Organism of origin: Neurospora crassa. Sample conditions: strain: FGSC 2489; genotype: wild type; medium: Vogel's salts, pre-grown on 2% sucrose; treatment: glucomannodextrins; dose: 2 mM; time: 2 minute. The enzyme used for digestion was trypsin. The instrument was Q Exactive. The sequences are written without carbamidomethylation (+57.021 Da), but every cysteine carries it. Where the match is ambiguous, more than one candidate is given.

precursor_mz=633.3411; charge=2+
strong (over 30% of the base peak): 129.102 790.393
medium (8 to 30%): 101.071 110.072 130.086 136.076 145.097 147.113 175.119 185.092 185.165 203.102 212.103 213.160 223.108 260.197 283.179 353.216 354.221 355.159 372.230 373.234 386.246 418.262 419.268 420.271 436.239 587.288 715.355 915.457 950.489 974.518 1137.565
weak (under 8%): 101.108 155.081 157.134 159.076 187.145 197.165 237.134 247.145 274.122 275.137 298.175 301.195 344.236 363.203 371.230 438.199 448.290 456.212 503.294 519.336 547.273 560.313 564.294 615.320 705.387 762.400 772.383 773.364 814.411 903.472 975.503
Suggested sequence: KYALPEQTSTK (confidence 0.99)
Mods: none
Molecular formula: C56H92N14O19
Mass error: +1.1 ppm
Explained intensity: 40%
Bond coverage: 7 of 10
Neutral mass: 1264.668 Da
Assigned peaks: 129.102 -> y1-H2O | 790.393 -> y7 | 147.113 -> y1 | 130.086 -> y1-NH3 | 974.518 -> y9 | 355.159 -> internal-PEQ | 136.076 -> imm Y | 436.239 -> y4 | 101.071 -> imm Q | 1137.565 -> y10 | 564.294 -> y5 | 772.383 -> y7-H2O | 903.472 -> y8 | 275.137 -> b2-NH3 | 773.364 -> y7-NH3 | 101.108 -> a1 | 363.203 -> b3 | 547.273 -> y5-NH3